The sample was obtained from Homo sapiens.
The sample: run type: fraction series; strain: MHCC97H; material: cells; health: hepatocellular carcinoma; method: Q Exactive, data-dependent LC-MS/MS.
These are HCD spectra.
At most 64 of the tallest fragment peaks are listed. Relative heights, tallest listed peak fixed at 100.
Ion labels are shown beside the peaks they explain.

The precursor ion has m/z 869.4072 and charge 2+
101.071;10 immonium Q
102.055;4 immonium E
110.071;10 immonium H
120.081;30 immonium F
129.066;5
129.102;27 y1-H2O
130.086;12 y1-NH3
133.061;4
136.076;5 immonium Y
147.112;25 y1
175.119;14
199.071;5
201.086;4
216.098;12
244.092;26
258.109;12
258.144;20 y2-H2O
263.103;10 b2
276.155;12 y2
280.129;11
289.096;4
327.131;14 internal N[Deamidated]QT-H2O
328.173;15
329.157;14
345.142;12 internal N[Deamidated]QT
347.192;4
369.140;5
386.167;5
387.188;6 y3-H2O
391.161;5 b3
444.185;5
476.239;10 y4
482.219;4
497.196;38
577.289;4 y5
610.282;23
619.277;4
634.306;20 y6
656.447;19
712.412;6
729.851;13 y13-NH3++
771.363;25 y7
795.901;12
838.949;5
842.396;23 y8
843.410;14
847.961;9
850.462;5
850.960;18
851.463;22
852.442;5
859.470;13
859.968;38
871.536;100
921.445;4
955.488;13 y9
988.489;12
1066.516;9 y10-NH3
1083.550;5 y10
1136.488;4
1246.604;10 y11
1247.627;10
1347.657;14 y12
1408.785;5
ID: FN[Deamidated]QTYQLAHGTAEEK, almost certain
PTMs: deamidation on N2; Mass error: -0.4 ppm; Backbone bonds with an ion: 12 of 14; Protein match: Tubulin--tyrosine ligase-like protein 12 (TTLL12, Q14166); Protein positions: 173-187; Stretches of unproven order: F1-N2, A12-E13